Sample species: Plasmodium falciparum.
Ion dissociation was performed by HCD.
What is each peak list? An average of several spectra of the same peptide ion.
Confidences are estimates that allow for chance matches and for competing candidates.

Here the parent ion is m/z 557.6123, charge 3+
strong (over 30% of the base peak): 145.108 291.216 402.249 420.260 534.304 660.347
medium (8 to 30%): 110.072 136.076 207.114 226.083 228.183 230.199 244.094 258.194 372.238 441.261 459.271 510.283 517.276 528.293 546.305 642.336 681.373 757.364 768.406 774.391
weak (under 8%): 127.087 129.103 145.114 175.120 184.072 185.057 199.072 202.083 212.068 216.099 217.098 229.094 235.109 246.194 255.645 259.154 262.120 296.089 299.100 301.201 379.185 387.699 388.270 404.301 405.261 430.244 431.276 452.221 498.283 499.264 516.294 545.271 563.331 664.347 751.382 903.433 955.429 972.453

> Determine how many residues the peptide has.
12 residues.

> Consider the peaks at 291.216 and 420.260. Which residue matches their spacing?
Peak-to-peak difference 129.044; matches glutamate (E), residue mass 129.043.

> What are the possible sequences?
[iTRAQ4plex]-INSSNNESFNEK[iTRAQ4plex] 0.99

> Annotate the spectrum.
* 145.108 = cleaved tag
* 184.072 = NS-H2O internal
* 202.083 = NS internal
* 207.114 = SF-CO internal
* 216.099 = NE-CO internal
* 217.098 = SF-H2O internal
* 226.083 = NE-H2O internal
* 229.094 = NN internal
* 230.199 = a1
* 235.109 = SF internal
* 244.094 = NE internal
* 258.194 = b1
* 262.120 = FN internal
* 291.216 = y1
* 372.238 = b2
* 402.249 = y2-H2O
* 420.260 = y2
* 431.276 = a3
* 441.261 = b3-H2O
* 459.271 = b3
* 516.294 = y3-H2O
* 517.276 = y3-NH3
* 528.293 = b4-H2O
* 534.304 = y3
* 546.305 = b4
* 642.336 = b5-H2O
* 660.347 = b5
* 664.347 = y4-NH3
* 681.373 = y4
* 751.382 = y5-NH3
* 757.364 = b6-NH3
* 768.406 = y5
* 774.391 = b6
* 903.433 = b7
* 972.453 = b8-H2O

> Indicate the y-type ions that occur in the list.
y1, y2, y3, y4 and y5.

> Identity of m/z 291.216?
m/z 291.216 is identified as y1, representing the last residue (K), charge 1+.